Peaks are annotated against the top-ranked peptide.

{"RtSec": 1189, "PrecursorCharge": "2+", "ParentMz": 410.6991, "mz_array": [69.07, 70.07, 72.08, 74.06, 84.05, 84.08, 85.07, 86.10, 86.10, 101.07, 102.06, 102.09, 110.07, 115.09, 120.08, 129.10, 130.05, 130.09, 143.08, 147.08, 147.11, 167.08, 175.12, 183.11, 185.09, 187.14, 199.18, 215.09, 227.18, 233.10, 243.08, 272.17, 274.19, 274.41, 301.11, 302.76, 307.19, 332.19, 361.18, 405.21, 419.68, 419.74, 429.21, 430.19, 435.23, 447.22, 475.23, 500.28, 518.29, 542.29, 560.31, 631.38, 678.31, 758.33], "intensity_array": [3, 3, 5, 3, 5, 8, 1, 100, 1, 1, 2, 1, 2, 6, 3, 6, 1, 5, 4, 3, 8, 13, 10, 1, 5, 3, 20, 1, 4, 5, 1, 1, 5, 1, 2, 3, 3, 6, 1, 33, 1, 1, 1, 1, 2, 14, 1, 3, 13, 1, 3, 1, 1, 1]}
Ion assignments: immonium P 70.07 | a2 115.09 | b2 143.08 | y1 175.12 | y2 272.17 | y3 435.23 | y6 678.31
Peptide matches: {"AAAGDYPR": "fairly high, 90%"}
Mods: none
Molecular formula: C35H53N11O12
Precursor mass error: -4.7 ppm
Explained intensity: 8%
Observed mass: 819.384 Da
Order not shown by the fragments: A3-D5

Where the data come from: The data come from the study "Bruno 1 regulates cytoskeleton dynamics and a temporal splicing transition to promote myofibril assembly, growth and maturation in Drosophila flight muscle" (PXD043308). Sample organism: Drosophila melanogaster. The sample: material: flight muscle. Proteolysis was carried out with trypsin. Spectra were acquired by HCD fragmentation; the instrument was Q Exactive HF.